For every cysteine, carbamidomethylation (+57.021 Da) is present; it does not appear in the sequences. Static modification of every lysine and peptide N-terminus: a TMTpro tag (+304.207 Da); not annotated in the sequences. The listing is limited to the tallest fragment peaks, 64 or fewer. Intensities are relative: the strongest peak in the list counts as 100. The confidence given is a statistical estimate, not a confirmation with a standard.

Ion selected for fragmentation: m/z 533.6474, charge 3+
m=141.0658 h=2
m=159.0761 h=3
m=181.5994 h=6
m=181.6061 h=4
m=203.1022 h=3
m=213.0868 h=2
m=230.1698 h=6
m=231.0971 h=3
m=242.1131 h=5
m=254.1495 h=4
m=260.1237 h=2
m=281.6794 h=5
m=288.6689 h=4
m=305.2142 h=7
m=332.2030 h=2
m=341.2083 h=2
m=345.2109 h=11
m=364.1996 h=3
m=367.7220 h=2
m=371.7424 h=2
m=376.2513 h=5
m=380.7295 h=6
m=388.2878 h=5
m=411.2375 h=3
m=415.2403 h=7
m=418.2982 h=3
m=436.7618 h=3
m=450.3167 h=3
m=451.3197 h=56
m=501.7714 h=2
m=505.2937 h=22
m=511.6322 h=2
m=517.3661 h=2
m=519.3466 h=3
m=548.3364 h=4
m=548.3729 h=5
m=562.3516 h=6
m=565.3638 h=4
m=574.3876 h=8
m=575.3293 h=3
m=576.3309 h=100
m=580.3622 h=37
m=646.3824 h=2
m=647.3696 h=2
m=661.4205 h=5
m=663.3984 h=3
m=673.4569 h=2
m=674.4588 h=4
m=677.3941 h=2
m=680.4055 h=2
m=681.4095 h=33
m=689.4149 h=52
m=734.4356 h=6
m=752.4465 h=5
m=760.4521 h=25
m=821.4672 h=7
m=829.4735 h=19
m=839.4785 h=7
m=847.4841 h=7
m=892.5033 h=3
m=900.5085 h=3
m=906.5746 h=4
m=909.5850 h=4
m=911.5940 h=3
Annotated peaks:
451.3197 y1 +K
580.3622 y2 +E
681.4095 y3 +T
341.2083 y3++
752.4465 y4 +A
839.4785 y5 +S
376.2513 b1 +A
505.2937 b2 +E
576.3309 b3 +A
689.4149 b4 +L
760.4521 b5 +A
847.4841 b6 +S
562.3516 y2-H2O
281.6794 y2-H2O++
663.3984 y3-H2O
332.2030 y3-H2O++
734.4356 y4-H2O
367.7220 y4-H2O++
821.4672 y5-H2O
411.2375 y5-H2O++
892.5033 y6-H2O
829.4735 b6-H2O
900.5085 b7-H2O
548.3364 a3
661.4205 a4
141.0658 int AS-H2O
159.0761 int AS
203.1022 int TE-CO
213.0868 int TE-H2O
231.0971 int TE
242.1131 int SAT-H2O
260.1237 int SAT
305.2142 cleaved tag
Best match: AEALASATEK
How sure: firm, 99%
Chemical formula: C57[13C]14H121N13[15N]4O23
Theoretical neutral mass: 1597.9172 Da
Share of listed intensity explained: 79%
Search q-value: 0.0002
Protein: Tudor-interacting repair regulator protein (Nudt16l1, Q8VHN8)
Location: 189-198
Organism: Mus musculus
Observed mass: 1597.920 Da
Specificity: one end was not made by the enzyme
Order not fixed by the main ion series: none

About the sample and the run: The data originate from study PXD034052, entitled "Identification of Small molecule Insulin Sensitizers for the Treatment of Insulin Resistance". Source species: Mus musculus. Recorded for this sample: multiplex: pooled TMTpro-16plex channels of mixed experimental conditions. The enzyme used for digestion was trypsin. How were the spectra acquired? On Orbitrap Eclipse, using HCD.